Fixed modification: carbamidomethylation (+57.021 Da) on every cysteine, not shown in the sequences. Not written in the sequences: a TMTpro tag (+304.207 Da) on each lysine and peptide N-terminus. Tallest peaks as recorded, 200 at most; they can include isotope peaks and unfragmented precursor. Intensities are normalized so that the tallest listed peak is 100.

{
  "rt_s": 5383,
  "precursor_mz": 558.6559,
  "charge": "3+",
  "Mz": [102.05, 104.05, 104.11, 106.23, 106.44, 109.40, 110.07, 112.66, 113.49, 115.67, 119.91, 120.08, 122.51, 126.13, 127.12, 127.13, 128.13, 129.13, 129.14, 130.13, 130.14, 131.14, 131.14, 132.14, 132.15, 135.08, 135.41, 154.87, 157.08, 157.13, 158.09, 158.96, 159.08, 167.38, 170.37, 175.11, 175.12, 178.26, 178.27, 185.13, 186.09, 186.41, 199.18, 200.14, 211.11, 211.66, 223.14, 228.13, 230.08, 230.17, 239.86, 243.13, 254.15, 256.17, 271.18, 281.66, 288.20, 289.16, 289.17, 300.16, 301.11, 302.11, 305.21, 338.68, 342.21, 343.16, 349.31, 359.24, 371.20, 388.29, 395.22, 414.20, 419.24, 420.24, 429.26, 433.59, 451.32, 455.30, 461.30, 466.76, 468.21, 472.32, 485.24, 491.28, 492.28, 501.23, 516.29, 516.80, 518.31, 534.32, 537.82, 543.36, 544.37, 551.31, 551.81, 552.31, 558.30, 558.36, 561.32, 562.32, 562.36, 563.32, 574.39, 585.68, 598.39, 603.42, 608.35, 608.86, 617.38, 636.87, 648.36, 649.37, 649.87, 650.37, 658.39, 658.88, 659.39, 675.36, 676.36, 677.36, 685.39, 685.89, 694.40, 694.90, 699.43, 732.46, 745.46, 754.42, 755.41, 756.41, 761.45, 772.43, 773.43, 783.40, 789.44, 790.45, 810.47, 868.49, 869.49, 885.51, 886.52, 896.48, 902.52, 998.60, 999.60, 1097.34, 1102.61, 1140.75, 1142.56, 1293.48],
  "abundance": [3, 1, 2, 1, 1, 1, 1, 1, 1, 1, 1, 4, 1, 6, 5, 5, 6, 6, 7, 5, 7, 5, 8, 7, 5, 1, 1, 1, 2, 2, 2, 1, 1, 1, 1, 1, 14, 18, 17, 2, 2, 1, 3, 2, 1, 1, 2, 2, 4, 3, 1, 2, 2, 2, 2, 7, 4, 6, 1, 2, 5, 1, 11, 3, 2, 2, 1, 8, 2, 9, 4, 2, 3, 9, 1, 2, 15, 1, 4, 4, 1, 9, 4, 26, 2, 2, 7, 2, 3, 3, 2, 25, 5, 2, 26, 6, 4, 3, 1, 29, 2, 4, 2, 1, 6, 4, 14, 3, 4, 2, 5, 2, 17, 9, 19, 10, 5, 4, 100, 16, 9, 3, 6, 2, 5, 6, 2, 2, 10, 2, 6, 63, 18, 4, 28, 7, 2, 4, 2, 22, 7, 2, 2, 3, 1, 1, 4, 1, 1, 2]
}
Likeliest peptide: DAANLLNDALAIR
ID confidence: 0.99
Mods: only the fixed ones; Calculated monoisotopic mass: 1672.9433 Da; Mass error: +1.5 ppm; Explained intensity: 64%; Bond coverage: 12 of 12
Peaks accounted for: 175.12 y1, 288.20 y2, 359.24 y3, 472.32 y4, 543.36 y5, 658.39 y6, 772.43 y7, 885.51 y8, 998.60 y9, 420.24 b1, 491.28 b2, 562.32 b3, 676.36 b4, 789.44 b5, 902.52 b6, 158.09 y1-NH3, 271.18 y2-NH3, 342.21 y3-NH3, 455.30 y4-NH3, 754.42 y7-H2O, 755.41 y7-NH3, 868.49 y8-NH3, 534.32 a3, 648.36 a4, 761.45 a5, 157.13 internal-AL-CO, 185.13 internal-AL, 186.09 internal-AN, 200.14 internal-NL-CO, 228.13 internal-NL, 230.08 internal-ND, 256.17 internal-ALA, 300.16 internal-DAL, 301.11 internal-NDA, 343.16 internal-LND, 371.20 internal-DALA, 414.20 internal-LNDA, 305.21 whole tag, 126.13 reporter ion, 127.12 reporter ion, 127.13 reporter ion, 128.13 reporter ion, 129.13 reporter ion, 129.14 reporter ion, 130.13 reporter ion, 130.14 reporter ion, 131.14 reporter ion, 131.14 reporter ion, 132.14 reporter ion, 132.15 reporter ion, 492.28 b2 13C, 544.37 y5 13C, 563.32 b3 13C, 649.37 a4 13C, 659.39 y6 13C, 677.36 b4 13C, 756.41 y7-NH3 13C, 773.43 y7 13C, 790.45 b5 13C, 869.49 y8-NH3 13C, 886.52 y8 13C, 999.60 y9 13C

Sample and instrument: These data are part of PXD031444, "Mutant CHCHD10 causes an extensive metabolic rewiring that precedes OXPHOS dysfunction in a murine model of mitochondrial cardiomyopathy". Sample species: Mus musculus. Recorded for this sample: material: heart. The proteins were cleaved with trypsin. Note that the data were acquired on Orbitrap Fusion Lumos with HCD fragmentation.